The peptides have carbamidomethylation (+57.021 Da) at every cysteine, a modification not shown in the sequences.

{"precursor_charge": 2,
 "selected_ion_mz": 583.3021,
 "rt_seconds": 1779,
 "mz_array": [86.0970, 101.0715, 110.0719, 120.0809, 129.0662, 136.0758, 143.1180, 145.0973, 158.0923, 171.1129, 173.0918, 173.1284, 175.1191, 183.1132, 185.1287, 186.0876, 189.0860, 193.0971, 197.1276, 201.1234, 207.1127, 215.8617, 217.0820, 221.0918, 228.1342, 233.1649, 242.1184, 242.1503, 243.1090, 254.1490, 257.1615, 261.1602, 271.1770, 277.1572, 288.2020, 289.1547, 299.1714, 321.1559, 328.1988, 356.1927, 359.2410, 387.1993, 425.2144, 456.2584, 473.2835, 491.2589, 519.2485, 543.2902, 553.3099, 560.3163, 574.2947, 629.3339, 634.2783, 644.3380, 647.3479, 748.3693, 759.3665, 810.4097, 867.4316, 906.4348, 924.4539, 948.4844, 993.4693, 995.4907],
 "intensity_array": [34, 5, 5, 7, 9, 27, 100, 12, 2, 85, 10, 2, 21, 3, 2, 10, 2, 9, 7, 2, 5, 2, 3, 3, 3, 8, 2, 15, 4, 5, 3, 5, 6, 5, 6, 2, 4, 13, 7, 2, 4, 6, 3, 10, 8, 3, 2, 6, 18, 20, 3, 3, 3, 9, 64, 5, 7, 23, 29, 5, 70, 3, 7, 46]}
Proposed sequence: GLAGGYSSNALR
How sure: very strong
Modified residues: none
Elemental formula: C49H80N16O17
Error: +0.8 ppm
Matched intensity: 79%
Fragment ions:
86.0970,imm(L/I)
101.0715,int. AG-CO
129.0662,int. AG
136.0758,imm(Y)
143.1180,a2
158.0923,y1-NH3
171.1129,b2
175.1191,y1
185.1287,int. LA
186.0876,int. NA
193.0971,int. GY-CO
221.0918,int. GY
242.1503,b3
271.1770,y2-NH3
288.2020,y2
299.1714,b4
328.1988,a5
356.1927,b5
359.2410,y3
425.2144,y8-H2O(2+)
456.2584,y4-NH3
473.2835,y4
543.2902,y5-NH3
560.3163,y5
574.2947,p-H2O(2+)
629.3339,y6-H2O
647.3479,y6
810.4097,y7
867.4316,y8
906.4348,y9-H2O
924.4539,y9
995.4907,y10

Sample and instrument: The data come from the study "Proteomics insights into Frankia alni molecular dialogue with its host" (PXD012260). The origin of the sample is Frankia alni ACN14a. The sample: strain: ACN14a. The protein sample was treated with trypsin for digestion. The mass spectrometer was Q Exactive.